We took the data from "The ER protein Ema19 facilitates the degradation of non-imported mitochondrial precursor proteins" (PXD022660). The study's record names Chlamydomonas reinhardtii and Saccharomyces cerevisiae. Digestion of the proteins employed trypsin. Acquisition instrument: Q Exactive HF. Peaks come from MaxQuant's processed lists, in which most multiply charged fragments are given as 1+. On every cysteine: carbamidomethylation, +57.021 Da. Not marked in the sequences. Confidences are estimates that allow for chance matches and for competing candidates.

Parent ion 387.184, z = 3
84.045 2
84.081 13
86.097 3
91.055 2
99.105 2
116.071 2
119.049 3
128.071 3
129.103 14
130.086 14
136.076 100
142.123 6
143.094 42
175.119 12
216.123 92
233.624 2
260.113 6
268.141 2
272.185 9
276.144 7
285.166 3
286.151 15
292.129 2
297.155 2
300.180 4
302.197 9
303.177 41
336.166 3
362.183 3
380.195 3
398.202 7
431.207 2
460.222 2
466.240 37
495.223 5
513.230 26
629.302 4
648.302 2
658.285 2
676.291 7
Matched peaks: 175.119 y1 +R, 303.177 y2 +Q, 466.240 y3 +Y, 233.624 y3++, 629.302 y4 +Y, 285.166 y2-H2O, 286.151 y2-NH3, 297.155 b3-H2O, 398.202 b4-H2O, 513.230 b5-H2O, 676.291 b6-H2O, 292.129 internal-YQ, 84.045 Imm-E-H2O, 84.081 Imm-K-NH3, 136.076 Imm-Y
Suggested sequence: EGKTDYYQR
Reliability: confident, 98%
PTMs: none; Chemical formula: C50H74N14O18; Calculated mass: 1158.5306 Da; Matched intensity: 53%; Cleavages seen: 4 of 8; Organism: Saccharomyces cerevisiae; Order taken from the database: E1-D5